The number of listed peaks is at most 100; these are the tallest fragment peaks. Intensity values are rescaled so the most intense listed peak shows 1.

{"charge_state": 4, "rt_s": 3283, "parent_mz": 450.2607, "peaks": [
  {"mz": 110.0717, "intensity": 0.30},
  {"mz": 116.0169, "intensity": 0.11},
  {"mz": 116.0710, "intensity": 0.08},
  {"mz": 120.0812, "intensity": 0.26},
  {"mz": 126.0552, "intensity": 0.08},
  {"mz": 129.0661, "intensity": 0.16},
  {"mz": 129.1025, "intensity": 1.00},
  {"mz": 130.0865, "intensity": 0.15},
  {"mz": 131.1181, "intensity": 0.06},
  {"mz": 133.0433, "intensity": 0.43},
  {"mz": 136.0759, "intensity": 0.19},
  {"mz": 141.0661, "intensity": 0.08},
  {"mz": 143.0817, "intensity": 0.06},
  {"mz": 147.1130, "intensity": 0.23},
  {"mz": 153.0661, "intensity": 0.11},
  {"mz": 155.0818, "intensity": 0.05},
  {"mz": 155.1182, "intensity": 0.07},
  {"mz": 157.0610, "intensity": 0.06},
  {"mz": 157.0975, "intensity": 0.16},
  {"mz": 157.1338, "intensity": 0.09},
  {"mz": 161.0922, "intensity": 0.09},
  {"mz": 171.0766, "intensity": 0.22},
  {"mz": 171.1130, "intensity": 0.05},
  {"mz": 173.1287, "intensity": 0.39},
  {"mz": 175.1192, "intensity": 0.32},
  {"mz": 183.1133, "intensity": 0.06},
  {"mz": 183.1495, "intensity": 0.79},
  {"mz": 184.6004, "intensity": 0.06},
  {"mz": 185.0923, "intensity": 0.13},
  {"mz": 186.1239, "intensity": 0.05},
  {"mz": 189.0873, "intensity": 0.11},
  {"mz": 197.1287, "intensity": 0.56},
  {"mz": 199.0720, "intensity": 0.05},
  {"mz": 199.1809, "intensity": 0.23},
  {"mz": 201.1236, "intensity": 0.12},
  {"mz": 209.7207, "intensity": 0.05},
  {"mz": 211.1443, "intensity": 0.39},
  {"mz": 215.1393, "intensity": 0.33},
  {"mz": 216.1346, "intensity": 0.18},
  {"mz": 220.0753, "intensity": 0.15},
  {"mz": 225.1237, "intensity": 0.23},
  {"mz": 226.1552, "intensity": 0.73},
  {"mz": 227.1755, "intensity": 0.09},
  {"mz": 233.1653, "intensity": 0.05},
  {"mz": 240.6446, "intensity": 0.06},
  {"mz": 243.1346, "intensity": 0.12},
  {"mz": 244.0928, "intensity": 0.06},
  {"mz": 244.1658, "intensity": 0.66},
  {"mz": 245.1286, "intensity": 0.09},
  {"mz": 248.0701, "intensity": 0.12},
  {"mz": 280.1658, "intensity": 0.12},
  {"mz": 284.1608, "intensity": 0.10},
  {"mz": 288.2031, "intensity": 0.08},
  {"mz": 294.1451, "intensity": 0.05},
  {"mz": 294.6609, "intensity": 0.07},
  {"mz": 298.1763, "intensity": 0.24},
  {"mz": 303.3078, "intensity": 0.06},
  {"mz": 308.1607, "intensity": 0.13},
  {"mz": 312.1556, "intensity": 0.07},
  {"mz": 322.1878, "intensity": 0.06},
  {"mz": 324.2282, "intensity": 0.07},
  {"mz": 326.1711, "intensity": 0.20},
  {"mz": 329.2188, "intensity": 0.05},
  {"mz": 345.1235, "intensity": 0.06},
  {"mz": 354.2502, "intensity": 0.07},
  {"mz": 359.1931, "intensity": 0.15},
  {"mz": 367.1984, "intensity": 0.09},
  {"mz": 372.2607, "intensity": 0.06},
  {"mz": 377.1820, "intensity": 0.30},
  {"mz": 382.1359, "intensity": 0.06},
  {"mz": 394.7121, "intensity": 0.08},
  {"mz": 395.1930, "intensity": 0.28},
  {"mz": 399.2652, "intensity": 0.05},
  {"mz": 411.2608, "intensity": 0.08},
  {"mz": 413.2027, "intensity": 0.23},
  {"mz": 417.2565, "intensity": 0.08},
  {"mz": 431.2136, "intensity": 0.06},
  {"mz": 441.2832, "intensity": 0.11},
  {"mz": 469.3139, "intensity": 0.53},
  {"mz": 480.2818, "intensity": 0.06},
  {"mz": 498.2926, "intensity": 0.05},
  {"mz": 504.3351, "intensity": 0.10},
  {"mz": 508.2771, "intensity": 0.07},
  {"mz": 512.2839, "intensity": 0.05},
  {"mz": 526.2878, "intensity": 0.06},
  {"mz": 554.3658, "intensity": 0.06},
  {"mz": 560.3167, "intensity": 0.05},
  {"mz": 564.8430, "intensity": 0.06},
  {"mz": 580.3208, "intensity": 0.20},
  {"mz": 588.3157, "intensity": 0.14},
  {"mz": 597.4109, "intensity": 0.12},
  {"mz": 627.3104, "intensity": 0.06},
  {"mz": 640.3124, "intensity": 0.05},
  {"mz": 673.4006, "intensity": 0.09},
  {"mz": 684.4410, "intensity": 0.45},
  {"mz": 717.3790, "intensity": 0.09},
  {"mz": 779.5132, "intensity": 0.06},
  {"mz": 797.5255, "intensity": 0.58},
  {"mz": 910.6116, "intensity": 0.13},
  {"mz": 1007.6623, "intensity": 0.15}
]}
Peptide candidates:
1) ELTSIC(cam)SPIISKPKPK | 0.99
Mods: carbamidomethylation on C6
Calculated mass: 1797.0070 Da
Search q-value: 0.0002
Protein: Heat shock 70 kDa protein 4 (Hspa4, Q61316)
Residues: 775-790
Organism: Mus musculus
Neutral mass: 1797.014 Da
Peak identities:
* 147.1130 = y1+
* 244.1658 = y2+
* 372.2607 = y3+
* 469.3139 = y4+
* 597.4109 = y5+
* 684.4410 = y6+
* 797.5255 = y7+
* 399.2652 = y7++
* 910.6116 = y8+
* 1007.6623 = y9+
* 504.3351 = y9++
* 243.1346 = b2+
* 431.2136 = b4+
* 129.1025 = y1-H2O+
* 130.0865 = y1-NH3+
* 226.1552 = y2-H2O+
* 354.2502 = y3-H2O+
* 779.5132 = y7-H2O+
* 225.1237 = b2-H2O+
* 326.1711 = b3-H2O+
* 413.2027 = b4-H2O+
* 526.2878 = b5-H2O+
* 215.1393 = a2+
* 280.1658 = int(SPI-H2O)
* 298.1763 = int(SPI)
* 324.2282 = int(PII)
* 329.2188 = int(ISK)
* 345.1235 = int(C(cam)SP)
* 411.2608 = int(SPII)
* 441.2832 = int(SKPK)
* 133.0433 = imm(C(cam))

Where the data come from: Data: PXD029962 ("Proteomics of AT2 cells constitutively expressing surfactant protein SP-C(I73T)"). Source organism: Mus musculus. Digestion protease: trypsin. Spectra were acquired by HCD fragmentation; the instrument was Q Exactive HF.